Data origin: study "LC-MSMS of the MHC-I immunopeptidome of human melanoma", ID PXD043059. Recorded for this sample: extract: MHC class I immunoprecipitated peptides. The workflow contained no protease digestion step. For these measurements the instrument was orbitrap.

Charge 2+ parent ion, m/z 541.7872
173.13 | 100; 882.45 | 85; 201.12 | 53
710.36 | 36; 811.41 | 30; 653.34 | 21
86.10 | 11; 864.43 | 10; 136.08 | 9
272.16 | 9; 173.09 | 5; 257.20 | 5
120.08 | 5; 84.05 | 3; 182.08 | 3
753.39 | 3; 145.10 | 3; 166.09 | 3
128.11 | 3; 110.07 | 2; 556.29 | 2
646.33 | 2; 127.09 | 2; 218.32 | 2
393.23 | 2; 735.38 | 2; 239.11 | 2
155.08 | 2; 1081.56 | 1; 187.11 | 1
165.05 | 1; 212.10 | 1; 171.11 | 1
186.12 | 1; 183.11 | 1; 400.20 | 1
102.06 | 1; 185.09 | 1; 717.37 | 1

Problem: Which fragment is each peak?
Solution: y1 +F 166.09; y3 +RA 393.23; y4 +Y 556.29; y5 +P 653.34; y6 +G 710.36; y7 +T 811.41; y8 +A 882.45; b2 +TV 201.12; b3 +A 272.16; y8-H2O 864.43; b2-H2O 183.11; a2 173.13; internal-GP-CO 127.09; internal-AT-CO 145.10; internal-GP 155.08; internal-VA 171.11; internal-AT 173.09; imm. F 120.08; imm. Y 136.08

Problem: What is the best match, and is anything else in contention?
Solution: TVATGPYRAF, probability 0.99

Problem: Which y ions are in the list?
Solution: y1, y3, y4, y5, y6, y7 and y8.

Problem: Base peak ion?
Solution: That peak, m/z 173.13, is a2: the first 2 residues (TV), charge 1+, minus CO.